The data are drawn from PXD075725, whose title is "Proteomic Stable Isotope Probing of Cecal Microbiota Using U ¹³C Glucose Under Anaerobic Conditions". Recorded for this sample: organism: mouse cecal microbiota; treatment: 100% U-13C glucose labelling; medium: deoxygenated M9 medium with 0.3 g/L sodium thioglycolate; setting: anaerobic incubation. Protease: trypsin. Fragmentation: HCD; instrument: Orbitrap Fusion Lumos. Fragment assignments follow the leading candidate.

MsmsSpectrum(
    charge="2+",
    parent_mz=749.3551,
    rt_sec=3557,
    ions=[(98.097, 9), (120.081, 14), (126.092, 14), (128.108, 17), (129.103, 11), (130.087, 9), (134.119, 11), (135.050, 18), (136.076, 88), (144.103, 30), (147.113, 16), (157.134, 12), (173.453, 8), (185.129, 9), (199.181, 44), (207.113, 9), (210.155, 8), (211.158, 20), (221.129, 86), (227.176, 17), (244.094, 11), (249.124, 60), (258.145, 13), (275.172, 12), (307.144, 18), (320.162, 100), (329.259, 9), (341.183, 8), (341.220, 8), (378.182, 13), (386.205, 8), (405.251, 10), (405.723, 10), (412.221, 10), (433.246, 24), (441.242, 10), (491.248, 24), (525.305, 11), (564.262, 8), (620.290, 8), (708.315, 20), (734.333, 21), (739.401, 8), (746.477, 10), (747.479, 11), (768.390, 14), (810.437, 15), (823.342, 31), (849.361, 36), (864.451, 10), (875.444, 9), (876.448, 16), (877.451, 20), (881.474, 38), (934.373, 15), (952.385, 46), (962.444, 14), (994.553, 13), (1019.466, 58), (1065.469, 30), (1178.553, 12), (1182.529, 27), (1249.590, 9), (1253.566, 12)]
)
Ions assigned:
ion	m/z
immonium F	120.08
y_1-H2O	129.10
y_1-NH3	130.09
y_1	147.11
a_2	221.13
b_2	249.12
y_2	307.14
b_3	320.16
y_3	378.18
a_4	405.25
b_4	433.25
y_4	564.26
y_6	708.32
y_7	823.34
y_8-H2O	934.37
y_8	952.39
y_9	1065.47
y_10	1178.55
y_11	1249.59
Sequences that fit: {"TFALIEN(deam)GSWAC(cam)K": "firm, 99%"}
Elemental formula: C67H100N16O21S | Calculated monoisotopic mass: 1496.6970 Da | Precursor mass error: -0.9 ppm | Intensity explained: 40% | Neutral mass: 1496.696 Da | Residues the ladder does not order: T1-F2, G8-S9